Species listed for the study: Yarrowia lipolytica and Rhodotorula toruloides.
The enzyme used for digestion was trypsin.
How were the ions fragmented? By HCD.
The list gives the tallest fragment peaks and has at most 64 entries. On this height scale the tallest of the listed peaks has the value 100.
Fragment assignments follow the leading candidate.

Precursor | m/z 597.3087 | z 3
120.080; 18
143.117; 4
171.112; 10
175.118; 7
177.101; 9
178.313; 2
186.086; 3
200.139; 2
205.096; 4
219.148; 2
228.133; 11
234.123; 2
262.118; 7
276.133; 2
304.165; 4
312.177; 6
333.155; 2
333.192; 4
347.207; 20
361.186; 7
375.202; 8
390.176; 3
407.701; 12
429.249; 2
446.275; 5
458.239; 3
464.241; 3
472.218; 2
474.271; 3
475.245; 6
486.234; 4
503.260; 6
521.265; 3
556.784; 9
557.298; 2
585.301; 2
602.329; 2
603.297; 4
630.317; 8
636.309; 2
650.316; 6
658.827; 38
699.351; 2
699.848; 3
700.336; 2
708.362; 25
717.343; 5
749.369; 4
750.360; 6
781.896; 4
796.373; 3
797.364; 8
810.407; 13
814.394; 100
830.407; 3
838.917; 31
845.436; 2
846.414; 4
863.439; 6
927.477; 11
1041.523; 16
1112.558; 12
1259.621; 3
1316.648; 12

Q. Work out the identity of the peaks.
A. 175.118 is y1 | 312.177 is y2 | 475.245 is y3 | 603.297 is y4 | 717.343 is y5 | 814.394 is y6 | 407.701 is y6++ | 927.477 is y7 | 464.241 is y7++ | 1041.523 is y8 | 521.265 is y8++ | 1112.558 is y9 | 556.784 is y9++ | 1259.621 is y10 | 630.317 is y10++ | 1316.648 is y11 | 658.827 is y11++ | 708.362 is y12++ | 781.896 is y13++ | 810.407 is y14++ | 838.917 is y15++ | 171.112 is b2 | 228.133 is b3 | 375.202 is b4 | 474.271 is b5 | 863.439 is b9 | 797.364 is y6-NH3 | 650.316 is y11-NH3++ | 699.848 is y12-NH3++ | 830.407 is y15-NH3++ | 845.436 is b9-H2O | 846.414 is b9-NH3 | 143.117 is a2 | 200.139 is a3 | 347.207 is a4 | 446.275 is a5 | 177.101 is int(GF-CO) | 186.086 is int(AN) | 205.096 is int(GF) | 262.118 is int(GGF) | 276.133 is int(GFA) | 304.165 is int(GFV) | 333.155 is int(FAN) | 361.186 is int(GGFV) | 390.176 is int(GFAN) | 120.080 is imm. F

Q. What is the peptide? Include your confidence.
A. LGGFVGFANLPNQYHR
ID confidence: near certain

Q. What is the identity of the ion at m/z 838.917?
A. At m/z 838.917 the ion is y15++, which denotes the last 15 residues (GGFVGFANLPNQYHR), charge 2+.

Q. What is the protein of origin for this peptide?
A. Septin AspB (Rt10032_c07g3368, A0A511KG46, Rhodotorula toruloides), residues 24 to 39; number of other genes with the same peptide: 2.

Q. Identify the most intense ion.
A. m/z 814.394 is identified as y6, representing the last 6 residues (PNQYHR), charge 1+.